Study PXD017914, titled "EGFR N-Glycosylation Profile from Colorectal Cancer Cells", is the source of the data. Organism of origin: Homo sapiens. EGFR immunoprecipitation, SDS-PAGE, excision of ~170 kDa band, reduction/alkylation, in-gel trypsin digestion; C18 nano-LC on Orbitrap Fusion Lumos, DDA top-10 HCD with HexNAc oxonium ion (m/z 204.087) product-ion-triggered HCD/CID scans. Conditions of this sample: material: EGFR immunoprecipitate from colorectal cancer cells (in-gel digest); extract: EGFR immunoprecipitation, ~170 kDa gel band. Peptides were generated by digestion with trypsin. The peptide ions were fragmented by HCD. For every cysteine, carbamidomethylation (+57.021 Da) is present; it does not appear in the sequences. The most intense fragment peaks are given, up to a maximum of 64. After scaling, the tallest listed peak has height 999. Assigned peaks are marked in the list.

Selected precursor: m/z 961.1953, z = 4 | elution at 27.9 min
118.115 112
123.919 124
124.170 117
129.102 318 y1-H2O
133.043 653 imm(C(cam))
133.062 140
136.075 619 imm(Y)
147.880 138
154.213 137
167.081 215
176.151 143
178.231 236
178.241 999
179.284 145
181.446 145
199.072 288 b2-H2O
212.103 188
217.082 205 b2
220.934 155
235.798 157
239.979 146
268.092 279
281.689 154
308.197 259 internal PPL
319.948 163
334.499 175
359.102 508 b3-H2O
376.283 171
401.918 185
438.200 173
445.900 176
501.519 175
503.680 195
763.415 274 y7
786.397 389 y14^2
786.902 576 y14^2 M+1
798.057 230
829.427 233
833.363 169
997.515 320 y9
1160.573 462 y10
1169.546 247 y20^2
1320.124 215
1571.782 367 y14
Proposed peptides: {"DTCPPLMLYNPTTYQM(ox)DVNPEGKYSFGATCVKK": 0.55, "DTCPPLM(ox)LYNPTTYQMDVNPEGKYSFGATCVKK": 0.05}